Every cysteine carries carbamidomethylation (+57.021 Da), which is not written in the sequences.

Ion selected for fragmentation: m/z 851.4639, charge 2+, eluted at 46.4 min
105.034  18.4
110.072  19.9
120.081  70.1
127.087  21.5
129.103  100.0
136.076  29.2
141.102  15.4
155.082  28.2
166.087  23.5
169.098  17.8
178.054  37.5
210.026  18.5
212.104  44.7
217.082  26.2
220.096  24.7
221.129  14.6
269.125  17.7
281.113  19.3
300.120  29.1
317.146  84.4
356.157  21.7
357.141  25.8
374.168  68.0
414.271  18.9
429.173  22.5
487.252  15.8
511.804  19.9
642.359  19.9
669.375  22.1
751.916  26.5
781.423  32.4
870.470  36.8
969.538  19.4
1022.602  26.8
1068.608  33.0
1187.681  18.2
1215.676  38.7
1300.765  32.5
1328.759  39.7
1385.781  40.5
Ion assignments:
- 120.081: imm(F)
- 127.087: internal-GP-CO
- 155.082: internal-GP
- 212.104: internal-PN
- 220.096: y2
- 269.125: internal-GPN
- 300.120: y3-NH3
- 317.146: y3
- 356.157: y4-H2O
- 357.141: y4-NH3
- 374.168: y4
- 487.252: y5
- 642.359: b5
- 870.470: b7
- 969.538: b8
- 1068.608: b9
- 1187.681: a10
- 1215.676: b10
- 1300.765: a11
- 1328.759: b11
- 1385.781: b12
Rank 1: KRLEDLDVVFLGPNS - 99%
Mods: none | Elemental formula: C76H124N20O24 | Share of listed intensity explained: 59% | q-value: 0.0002 | Neutral mass: 1700.913 Da

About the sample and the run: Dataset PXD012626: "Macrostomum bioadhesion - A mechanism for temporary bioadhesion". Sample origin: Macrostomum lignano. Sample details: strain: DV1; material: tail tissue; extract: deglycosylated. Protease for the digest: Lys-N. Measured on Q Exactive (HCD).